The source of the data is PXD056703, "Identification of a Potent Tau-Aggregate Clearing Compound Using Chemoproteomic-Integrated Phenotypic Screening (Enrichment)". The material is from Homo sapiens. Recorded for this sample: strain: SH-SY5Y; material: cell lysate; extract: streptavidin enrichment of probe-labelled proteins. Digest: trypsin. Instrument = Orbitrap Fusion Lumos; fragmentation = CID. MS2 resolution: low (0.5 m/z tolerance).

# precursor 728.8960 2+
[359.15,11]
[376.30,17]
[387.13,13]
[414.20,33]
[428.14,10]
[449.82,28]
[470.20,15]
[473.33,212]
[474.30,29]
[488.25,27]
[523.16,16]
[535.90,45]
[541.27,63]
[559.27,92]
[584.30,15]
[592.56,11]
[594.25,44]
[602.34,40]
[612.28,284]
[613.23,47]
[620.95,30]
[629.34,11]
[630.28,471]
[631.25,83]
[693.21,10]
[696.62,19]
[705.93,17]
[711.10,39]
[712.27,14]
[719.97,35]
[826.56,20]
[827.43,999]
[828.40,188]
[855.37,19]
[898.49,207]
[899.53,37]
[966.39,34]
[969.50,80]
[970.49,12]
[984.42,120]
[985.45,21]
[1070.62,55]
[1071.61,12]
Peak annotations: y1 +K[TMT6plex] = 376.30; y2 +P = 473.33; y3 +E = 602.34; y5 +PQ = 827.43; y6 +A = 898.49; y6(2+) = 449.82; y7 +A = 969.50; y8 +T = 1070.62; y8(2+) = 535.90; y10(2+) +GL = 620.95; b5 = 488.25; b6 +A = 559.27; b7 +A = 630.28; b9 +PQ = 855.37; b10 +E = 984.42; b6-18 = 541.27; b7-18 = 612.28; b10-18 = 966.39; parent-18(2+) = 719.97; y2 iso1 = 474.30; b7-18 iso1 = 613.23; b7 iso1 = 631.25; y5 iso1 = 828.40; y6 iso1 = 899.53; y7 iso1 = 970.49; b10 iso1 = 985.45; y8 iso1 = 1071.61
Top hit: DTGLTAAPQEPK[TMT6plex] [99%]
Modified residues: a TMT 6/10/11-plex tag on K12 | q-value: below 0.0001 | Source protein: Capping protein-inhibiting regulator of actin dynamics (CRACD, Q6ZU35) | Protein's organism: Homo sapiens